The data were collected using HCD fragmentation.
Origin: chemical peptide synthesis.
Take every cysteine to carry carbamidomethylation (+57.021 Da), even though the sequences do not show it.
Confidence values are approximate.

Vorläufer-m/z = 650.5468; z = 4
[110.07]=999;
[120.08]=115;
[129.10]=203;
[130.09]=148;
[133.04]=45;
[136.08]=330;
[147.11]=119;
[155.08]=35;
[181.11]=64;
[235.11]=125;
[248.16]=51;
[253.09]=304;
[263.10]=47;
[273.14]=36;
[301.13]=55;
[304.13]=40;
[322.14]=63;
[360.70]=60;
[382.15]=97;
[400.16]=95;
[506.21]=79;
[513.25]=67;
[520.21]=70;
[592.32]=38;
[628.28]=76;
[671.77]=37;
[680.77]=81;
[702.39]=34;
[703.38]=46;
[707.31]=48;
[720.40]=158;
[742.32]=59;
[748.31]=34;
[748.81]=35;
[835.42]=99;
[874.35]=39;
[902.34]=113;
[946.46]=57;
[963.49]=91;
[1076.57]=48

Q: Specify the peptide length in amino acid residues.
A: Length: 21 residues.

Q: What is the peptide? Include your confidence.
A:
1. HDFLDNCHYTGYLQDQRSTTK	99%

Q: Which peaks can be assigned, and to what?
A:
* 110.07 = H immonium
* 120.08 = F immonium
* 129.10 = y1-H2O
* 130.09 = y1-NH3
* 133.04 = C(cam) immonium
* 136.08 = Y immonium
* 147.11 = y1
* 235.11 = int(DF-CO)
* 248.16 = y2
* 253.09 = b2
* 263.10 = int(DF)
* 273.14 = int(HY-CO)
* 301.13 = int(HY)
* 304.13 = int(YTG-H2O)
* 322.14 = int(YTG)
* 360.70 = y6(2+)
* 382.15 = b3-H2O
* 400.16 = b3
* 513.25 = b4
* 520.21 = b8(2+)
* 628.28 = b5
* 671.77 = b11-H2O(2+)
* 680.77 = b11(2+)
* 702.39 = y6-H2O
* 703.38 = y6-NH3
* 720.40 = y6
* 742.32 = b6
* 835.42 = y7
* 874.35 = a7
* 902.34 = b7
* 946.46 = y8-NH3
* 963.49 = y8
* 1076.57 = y9

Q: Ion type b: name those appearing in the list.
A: b2, b3, b4, b5, b6, b7, b8 and b11.

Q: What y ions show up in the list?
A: y1, y2, y6, y7, y8 and y9.

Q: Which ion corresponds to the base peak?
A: m/z: 110.07 | Ion: H immonium | Description: the immonium ion of histidine

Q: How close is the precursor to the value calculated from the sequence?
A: Error in ppm: +0.9 (calculated m/z 650.5462).